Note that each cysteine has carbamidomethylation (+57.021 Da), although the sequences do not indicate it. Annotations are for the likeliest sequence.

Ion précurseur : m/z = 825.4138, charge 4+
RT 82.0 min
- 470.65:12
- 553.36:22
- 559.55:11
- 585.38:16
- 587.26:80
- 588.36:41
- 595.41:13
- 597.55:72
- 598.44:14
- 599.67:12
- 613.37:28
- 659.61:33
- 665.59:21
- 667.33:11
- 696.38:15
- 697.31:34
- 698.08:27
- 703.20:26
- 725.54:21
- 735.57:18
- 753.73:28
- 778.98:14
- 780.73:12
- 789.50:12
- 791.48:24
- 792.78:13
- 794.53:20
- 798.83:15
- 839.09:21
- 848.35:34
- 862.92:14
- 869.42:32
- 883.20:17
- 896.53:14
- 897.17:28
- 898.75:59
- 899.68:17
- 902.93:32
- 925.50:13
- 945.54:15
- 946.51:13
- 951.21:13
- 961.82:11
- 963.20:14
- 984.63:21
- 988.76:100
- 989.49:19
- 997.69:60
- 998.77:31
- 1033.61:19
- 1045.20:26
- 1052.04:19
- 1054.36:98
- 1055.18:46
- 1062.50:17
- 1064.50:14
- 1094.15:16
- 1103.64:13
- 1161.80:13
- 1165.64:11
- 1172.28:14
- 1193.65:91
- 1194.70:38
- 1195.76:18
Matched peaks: none
Peptide: no confident match
Neutral mass: 3297.626 Da

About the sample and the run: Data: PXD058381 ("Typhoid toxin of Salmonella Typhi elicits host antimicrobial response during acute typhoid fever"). The sample originates from Homo sapiens. Experimental condition: material: blood plasma, immunodepleted of 14 abundant proteins. Proteolytic enzyme: trypsin. Instrument used: LTQ Orbitrap Elite. Fragmentation used: CID. Fragments were measured at unit resolution, so match them within 0.5 m/z.